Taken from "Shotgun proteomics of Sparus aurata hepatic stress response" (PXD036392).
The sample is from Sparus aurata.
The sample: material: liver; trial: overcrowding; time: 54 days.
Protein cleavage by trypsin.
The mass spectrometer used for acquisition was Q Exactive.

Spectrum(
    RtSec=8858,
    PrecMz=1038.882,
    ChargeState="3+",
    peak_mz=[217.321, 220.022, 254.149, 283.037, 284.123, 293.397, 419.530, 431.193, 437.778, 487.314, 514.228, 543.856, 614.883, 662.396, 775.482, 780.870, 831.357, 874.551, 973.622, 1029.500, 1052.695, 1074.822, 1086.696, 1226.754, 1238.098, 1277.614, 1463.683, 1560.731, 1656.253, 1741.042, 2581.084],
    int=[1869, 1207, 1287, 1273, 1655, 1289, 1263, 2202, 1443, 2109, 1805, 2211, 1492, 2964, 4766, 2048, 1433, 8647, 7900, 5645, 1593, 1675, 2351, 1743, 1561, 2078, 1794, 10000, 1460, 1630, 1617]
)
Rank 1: ILAHNLIVVIASYFPADFTPEAHVSFDK
Match probability: 90%
Modified residues: none; Calculated mass: 3113.6226 Da; Cleavages seen: 9 of 27; Source protein: Hemoglobin subunit alpha-B-like (LOC115576217, A0A671UGD7); Measured neutral mass: 3113.624 Da; Order taken from the database: I1-L6, A11-F14, A16-D17, F18-T19, P20-K28
Peak identities: 284.123 (internal PAD); 431.193 (internal FPAD); 437.778 (b8^2); 487.314 (b9^2); 543.856 (b10^2); 662.396 (b6); 775.482 (b7); 780.870 (y14^2); 874.551 (b8); 973.622 (b9); 1029.500 (y9); 1086.696 (b10); 1226.754 (b12-H2O); 1277.614 (y11); 1463.683 (y13); 1560.731 (y14)